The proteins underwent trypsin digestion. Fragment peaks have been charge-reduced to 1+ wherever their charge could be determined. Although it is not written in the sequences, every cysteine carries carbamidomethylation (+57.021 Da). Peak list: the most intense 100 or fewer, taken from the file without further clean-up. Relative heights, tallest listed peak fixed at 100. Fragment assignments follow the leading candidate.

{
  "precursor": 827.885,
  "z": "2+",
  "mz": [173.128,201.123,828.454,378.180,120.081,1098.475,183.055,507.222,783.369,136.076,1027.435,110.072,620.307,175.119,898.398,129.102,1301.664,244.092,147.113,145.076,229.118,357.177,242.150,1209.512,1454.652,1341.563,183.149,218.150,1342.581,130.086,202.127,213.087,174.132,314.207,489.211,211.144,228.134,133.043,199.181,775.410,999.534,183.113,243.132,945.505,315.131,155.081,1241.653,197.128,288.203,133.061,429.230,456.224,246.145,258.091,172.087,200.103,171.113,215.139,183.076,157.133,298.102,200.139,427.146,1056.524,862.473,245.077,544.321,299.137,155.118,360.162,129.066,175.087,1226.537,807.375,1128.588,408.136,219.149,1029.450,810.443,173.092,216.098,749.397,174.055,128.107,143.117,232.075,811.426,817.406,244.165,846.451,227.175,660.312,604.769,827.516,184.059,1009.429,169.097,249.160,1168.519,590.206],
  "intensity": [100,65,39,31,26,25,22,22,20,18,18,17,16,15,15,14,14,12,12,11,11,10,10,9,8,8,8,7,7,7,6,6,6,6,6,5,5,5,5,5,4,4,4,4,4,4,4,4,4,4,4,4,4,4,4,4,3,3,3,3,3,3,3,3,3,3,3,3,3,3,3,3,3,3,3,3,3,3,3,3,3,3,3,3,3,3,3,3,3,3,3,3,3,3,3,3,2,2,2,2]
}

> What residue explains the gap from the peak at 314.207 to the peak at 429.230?
The gap amounts to 115.023; the matching residue is aspartate (D) at residue mass 115.027.

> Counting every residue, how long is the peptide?
Its length is 14 residues.

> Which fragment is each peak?
ion	m/z
y1-H2O	129.102
y1-NH3	130.086
imm C(cam)	133.043
imm Y	136.076
y1	147.113
a2	173.128
a2 isotope	174.132
b2-H2O	183.113
int. IL-CO	199.181
int. QA	200.103
y2-H2O	200.139
b2	201.123
b2 isotope	202.127
int. LE-CO	215.139
int. DQ-CO	216.098
y2	218.150
int. IL	227.175
int. LD	229.118
int. CA	232.075
int. LE	243.132
int. DQ	244.092
int. ED	245.077
b3	314.207
int. DQA	315.131
int. LDQ	357.177
y3	378.180
b4	429.230
y4-H2O	489.211
y4	507.222
y10-H2O(2+)	604.769
y5	620.307
y6	783.369
y7	898.398
y8-H2O	1009.429
y8	1027.435
y9	1098.475
y10-NH3	1209.512
y10	1226.537
y11	1341.563
y12	1454.652

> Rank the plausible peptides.
- SILDQAEDYLECAK, confident

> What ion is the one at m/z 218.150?
That peak, m/z 218.150, is y2: the last 2 residues (AK), charge 1+.

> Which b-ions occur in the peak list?
b2, b3 and b4.